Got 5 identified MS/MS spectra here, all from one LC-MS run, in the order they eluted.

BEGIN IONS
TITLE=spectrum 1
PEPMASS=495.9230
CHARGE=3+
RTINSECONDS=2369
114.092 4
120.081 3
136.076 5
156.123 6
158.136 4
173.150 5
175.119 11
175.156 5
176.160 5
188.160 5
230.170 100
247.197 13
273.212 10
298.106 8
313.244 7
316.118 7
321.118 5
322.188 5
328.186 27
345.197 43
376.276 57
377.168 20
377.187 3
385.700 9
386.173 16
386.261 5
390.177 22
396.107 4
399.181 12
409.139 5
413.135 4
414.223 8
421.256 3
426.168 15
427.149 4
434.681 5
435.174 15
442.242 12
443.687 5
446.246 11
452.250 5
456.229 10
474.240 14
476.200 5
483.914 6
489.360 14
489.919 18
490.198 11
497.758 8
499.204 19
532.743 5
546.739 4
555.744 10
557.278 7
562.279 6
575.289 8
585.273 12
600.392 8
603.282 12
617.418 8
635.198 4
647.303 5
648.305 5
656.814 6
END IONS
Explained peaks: y1 = 376.28, y2 = 489.36, y3 = 617.42, y4²⁺ = 385.70, y5²⁺ = 442.24, b1 = 345.20, b2 = 474.24, b3 = 603.28, y3-NH3 = 600.39, y4-NH3²⁺ = 377.19, y6-H2O²⁺ = 497.76, y7-H2O²⁺ = 562.28, b2-H2O = 456.23, b3-H2O = 585.27, a2 = 446.25, a3 = 575.29, prec-H2O³⁺ = 489.92, int(EID[Cation:Ca]) = 396.11, cleaved tag = 230.17
Candidates:
#1 [TMT6plex]-DEEIDQLK[TMT6plex] with a calcium ion in place of two protons (+37.947 Da); the site is not settled - 0.90

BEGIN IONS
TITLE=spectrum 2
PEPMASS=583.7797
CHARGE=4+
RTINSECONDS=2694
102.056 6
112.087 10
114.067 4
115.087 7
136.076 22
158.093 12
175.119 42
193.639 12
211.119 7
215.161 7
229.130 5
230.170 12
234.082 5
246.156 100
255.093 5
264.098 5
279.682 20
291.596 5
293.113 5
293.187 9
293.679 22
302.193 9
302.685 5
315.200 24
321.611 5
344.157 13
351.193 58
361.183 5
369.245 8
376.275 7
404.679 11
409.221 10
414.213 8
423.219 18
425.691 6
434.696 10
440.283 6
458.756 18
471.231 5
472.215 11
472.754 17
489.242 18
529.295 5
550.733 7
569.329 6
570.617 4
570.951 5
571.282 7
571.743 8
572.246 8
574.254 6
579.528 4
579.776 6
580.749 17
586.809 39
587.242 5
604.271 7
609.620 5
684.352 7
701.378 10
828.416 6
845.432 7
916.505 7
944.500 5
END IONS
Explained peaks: y1 = 175.12, y2 = 246.16, y3 = 361.18, y4 = 489.24, y5²⁺ = 321.61, y7²⁺ = 434.70, y9²⁺ = 580.75, b1²⁺ = 193.64, b3²⁺ = 293.68, b4 = 701.38, b4²⁺ = 351.19, b6 = 845.43, b6²⁺ = 423.22, b7 = 944.50, b7²⁺ = 472.75, b8²⁺ = 529.30, b9²⁺ = 586.81, y1-NH3 = 158.09, y2-NH3 = 229.13, y3-NH3 = 344.16, y4-H2O = 471.23, y4-NH3 = 472.22, y7-H2O²⁺ = 425.69, y9-H2O²⁺ = 571.74, b2-NH3 = 440.28, b3-NH3 = 569.33, b4-NH3 = 684.35, b6-H2O²⁺ = 414.21, a7 = 916.51, prec-NH3⁴⁺ = 579.53, int(YE) = 293.11, immonium E = 102.06, immonium R-NH3 = 112.09, immonium Y = 136.08, cleaved tag = 230.17, y9-H2O²⁺ 13C = 572.25, prec-NH3⁴⁺ 13C = 579.78
Candidates:
#1 [TMT6plex]-RAEDGSVIDYELIDQDAR and a calcium ion in place of two protons (+37.947 Da), position not fixed by the fragments - 0.90

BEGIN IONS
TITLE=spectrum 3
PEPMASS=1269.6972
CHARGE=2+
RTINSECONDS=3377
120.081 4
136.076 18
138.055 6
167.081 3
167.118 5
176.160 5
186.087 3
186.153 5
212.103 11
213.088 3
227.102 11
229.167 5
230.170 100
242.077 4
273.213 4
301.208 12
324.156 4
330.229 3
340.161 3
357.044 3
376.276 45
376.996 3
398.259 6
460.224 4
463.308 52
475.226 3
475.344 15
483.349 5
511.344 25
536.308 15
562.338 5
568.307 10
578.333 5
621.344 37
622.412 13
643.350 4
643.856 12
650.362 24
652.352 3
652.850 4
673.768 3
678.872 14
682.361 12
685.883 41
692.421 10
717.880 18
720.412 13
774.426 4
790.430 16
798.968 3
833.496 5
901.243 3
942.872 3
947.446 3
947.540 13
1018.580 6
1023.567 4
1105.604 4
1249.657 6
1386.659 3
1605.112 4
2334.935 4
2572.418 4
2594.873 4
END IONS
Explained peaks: y1 = 376.28, y2 = 463.31, y3 = 578.33, y7 = 1023.57, y9 = 1249.66, b2 = 621.34, b3 = 720.41, b4 = 833.50, b5 = 947.54, b6 = 1018.58, b7 = 1105.60, a3 = 692.42, immonium F = 120.08, immonium Y = 136.08, cleaved tag = 230.17
Candidates:
#1 [TMT6plex]-YK[Succinyl]VLNASAIPEGQFIDSK[TMT6plex] - 0.90
Residues the ladder does not order: Y1-K2, A8-I9, P10-E11, G12-I15

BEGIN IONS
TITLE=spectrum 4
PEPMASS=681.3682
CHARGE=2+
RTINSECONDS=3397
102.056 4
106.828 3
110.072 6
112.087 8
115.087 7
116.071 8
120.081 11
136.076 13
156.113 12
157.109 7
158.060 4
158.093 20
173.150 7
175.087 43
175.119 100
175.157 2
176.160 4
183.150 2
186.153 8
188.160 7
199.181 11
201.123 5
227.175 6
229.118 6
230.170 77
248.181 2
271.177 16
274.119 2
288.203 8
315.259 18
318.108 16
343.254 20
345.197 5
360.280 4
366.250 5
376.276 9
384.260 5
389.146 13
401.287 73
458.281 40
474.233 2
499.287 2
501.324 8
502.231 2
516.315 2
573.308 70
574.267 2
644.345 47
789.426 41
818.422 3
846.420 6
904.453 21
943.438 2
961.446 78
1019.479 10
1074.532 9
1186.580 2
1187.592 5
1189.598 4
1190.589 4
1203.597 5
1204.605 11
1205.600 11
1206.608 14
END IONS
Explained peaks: y1 = 175.12, y2 = 288.20, y3 = 401.29, y4 = 516.32, y6 = 789.43, y7 = 904.45, y8 = 1019.48, b1 = 343.25, b2 = 458.28, b3 = 573.31, b4 = 644.35, b5 = 846.42, b6 = 961.45, b7 = 1074.53, y1-H2O = 157.11, y1-NH3 = 158.09, y2-NH3 = 271.18, y3-NH3 = 384.26, y4-NH3 = 499.29, b6-H2O = 943.44, a1 = 315.26, a5 = 818.42, int(LL-CO) = 199.18, int(DL-CO) = 201.12, int(LL) = 227.18, int(DL) = 229.12, int(AW[Oxidation]) = 274.12, int(W[Oxidation]D) = 318.11, int(DAW[Oxidation]) = 389.15, int(AW[Oxidation]DL) = 502.23, immonium R-NH3 = 112.09, cleaved tag = 230.17
Candidates:
#1 [TMT6plex]-LDDAW[Oxidation]DLLR - 0.90
Residues the ladder does not order: none

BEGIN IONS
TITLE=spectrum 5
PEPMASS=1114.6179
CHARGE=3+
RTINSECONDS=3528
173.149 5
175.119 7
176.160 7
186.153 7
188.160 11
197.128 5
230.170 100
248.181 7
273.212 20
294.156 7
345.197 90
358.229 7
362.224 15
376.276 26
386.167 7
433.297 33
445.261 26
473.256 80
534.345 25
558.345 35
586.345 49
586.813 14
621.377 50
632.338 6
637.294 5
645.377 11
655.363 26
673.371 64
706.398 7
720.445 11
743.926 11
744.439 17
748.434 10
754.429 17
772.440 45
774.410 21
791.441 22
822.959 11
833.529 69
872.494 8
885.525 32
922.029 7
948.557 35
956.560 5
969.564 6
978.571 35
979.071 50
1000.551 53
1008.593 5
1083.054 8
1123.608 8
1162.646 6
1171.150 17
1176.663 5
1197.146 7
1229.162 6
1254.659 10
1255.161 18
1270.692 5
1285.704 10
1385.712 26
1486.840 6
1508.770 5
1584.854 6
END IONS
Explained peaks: y1 = 376.28, y2 = 433.30, y3 = 534.35, y4 = 621.38, y5 = 720.45, y6 = 833.53, y7 = 948.56, y9 = 1176.66, y12 = 1486.84, y12²⁺ = 743.93, y14²⁺ = 822.96, y15²⁺ = 872.49, y16²⁺ = 922.03, y17²⁺ = 978.57, y21²⁺ = 1171.15, b1 = 345.20, b2 = 473.26, b3 = 586.35, b4 = 673.37, b5 = 772.44, b6 = 885.53, b7 = 1000.55, b10 = 1270.69, b11 = 1385.71, b21²⁺ = 1197.15, b22²⁺ = 1254.66, y17-H2O²⁺ = 969.56, y21-NH3²⁺ = 1162.65, b4-H2O = 655.36, b5-H2O = 754.43, a2 = 445.26, a3 = 558.35, a4 = 645.38, int(DNGV) = 386.17, cleaved tag = 230.17, y17²⁺ 13C = 979.07, b22²⁺ 13C = 1255.16
Candidates:
#1 [TMT6plex]-DQLSVLDNGVDIVVGTPGRLDDLVSTGK[TMT6plex] via the M+1 peak - 0.99
Residues the ladder does not order: N8-V10, G15-T16, P17-R19, L20-D21

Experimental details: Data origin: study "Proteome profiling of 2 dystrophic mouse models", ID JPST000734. Taxonomy: Mus musculus. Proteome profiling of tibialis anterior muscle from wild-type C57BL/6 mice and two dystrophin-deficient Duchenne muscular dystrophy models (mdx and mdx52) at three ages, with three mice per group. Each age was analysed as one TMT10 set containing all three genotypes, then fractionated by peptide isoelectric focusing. Sample conditions: strain: C57BL/6 background; material: tibialis anterior muscle; health: mixed: healthy and Duchenne muscular dystrophy models; multiplexed genotypes: wild type, mdx, mdx52 (3 mice each); fraction: IEF fraction 09. Cleavage enzyme: trypsin. Acquired on Q Exactive with HCD.